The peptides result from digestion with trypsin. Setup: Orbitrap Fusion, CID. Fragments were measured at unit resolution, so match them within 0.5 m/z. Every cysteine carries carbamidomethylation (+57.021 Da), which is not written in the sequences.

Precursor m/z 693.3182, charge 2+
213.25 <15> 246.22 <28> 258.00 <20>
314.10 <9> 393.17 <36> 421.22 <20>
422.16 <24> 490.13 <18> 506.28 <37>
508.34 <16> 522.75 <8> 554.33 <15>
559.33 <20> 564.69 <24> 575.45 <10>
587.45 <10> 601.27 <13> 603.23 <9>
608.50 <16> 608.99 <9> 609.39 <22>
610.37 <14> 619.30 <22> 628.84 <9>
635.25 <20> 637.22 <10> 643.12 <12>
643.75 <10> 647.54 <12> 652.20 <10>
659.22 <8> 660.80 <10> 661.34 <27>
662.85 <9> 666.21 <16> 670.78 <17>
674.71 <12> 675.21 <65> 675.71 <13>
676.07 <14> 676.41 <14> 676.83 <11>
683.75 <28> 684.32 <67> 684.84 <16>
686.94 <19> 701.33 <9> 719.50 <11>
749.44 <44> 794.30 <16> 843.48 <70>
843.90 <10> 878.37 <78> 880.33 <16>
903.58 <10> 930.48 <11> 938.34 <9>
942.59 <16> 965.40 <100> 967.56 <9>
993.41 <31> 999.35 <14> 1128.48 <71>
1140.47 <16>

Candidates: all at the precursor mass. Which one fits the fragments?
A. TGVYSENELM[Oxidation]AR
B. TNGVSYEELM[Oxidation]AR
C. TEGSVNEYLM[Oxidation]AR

Chosen: A (TGVYSENELM[Oxidation]AR). Totals of matched b and y ions: 17 for A, 8 for B and 7 for C.

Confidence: 99%
Ion assignments:
246.22 → y2
393.17 → y3
506.28 → y4
635.25 → y5
749.44 → y6
878.37 → y7
965.40 → y8
1128.48 → y9
564.69 → y9++
258.00 → b3
421.22 → b4
508.34 → b5
637.22 → b6
880.33 → b8
993.41 → b9
1140.47 → b10
490.13 → b5-H2O
619.30 → b6-H2O
684.32 → p-H2O++